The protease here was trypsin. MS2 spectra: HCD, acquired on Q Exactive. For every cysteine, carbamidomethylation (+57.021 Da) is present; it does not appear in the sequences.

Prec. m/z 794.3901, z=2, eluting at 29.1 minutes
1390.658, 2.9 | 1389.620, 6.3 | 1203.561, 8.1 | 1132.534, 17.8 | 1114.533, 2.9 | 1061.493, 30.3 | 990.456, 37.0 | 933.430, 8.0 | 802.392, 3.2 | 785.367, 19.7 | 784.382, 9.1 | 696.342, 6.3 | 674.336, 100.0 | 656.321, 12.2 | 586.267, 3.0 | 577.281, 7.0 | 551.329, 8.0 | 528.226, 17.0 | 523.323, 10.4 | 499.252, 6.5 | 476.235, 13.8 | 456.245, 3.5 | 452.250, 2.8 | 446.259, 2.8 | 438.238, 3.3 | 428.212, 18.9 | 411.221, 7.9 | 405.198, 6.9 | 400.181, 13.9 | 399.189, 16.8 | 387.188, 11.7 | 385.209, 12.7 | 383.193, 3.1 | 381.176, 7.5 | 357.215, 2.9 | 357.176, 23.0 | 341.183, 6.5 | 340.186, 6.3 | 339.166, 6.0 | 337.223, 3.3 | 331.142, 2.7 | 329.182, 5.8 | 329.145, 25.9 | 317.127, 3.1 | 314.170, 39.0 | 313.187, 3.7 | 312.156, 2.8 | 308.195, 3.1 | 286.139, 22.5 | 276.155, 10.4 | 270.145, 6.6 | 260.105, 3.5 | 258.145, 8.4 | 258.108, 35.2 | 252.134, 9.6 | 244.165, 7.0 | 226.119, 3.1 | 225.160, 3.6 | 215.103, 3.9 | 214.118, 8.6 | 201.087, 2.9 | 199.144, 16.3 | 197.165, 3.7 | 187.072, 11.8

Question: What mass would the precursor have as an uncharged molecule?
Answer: With 1.00728 as the proton mass, (m/z − 1.00728) × 2 = 1586.766 Da.

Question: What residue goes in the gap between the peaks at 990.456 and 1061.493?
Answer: The distance between the peaks is 71.037, which fits the residue mass of alanine (A), 71.037.

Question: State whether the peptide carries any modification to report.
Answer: The answer is no.

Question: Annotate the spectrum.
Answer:
- y2+ +EK, 276.155
- y3+ +E, 405.198
- y4+ +A, 476.235
- y5+ +T, 577.281
- y6+ +P, 674.336
- y7+ +Q, 802.392
- y8+ +M, 933.430
- y9+ +G, 990.456
- y10+ +A, 1061.493
- y11+ +A, 1132.534
- y12+ +A, 1203.561
- y14+ +DA, 1389.620
- b2+ +VV, 199.144
- b3+ +D, 314.170
- b4+ +A, 385.209
- b5+ +A, 456.245
- y2-H2O+, 258.145
- y3-H2O+, 387.188
- y6-H2O+, 656.321
- y7-H2O+, 784.382
- y7-NH3+, 785.367
- b5-H2O+, 438.238
- a4+, 357.215
- int(DA), 187.072
- int(AE), 201.087
- int(AAA), 214.118
- int(VD), 215.103
- int(QP), 226.119
- int(PTA-H2O), 252.134
- int(DAA), 258.108
- int(MQ), 260.105
- int(PTA), 270.145
- int(VDA), 286.139
- int(GMQ), 317.127
- int(DAAA), 329.145
- int(AAGM), 331.142
- int(VDAA), 357.176
- int(PTAE), 399.189
- int(PTAEE), 528.226

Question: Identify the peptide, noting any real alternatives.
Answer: VVDAAAAGMQPTAEEK
Reliability: near certain

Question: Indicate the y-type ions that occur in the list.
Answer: y2, y3, y4, y5, y6, y7, y8, y9, y10, y11, y12 and y14.

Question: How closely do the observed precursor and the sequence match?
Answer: +2.9 ppm, based on a calculated m/z of 794.3878.

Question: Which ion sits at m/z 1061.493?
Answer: For m/z 1061.493, the assignment is y10+: the last 10 residues (AGMQPTAEEK), charge 1+.

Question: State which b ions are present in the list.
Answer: b2, b3, b4 and b5.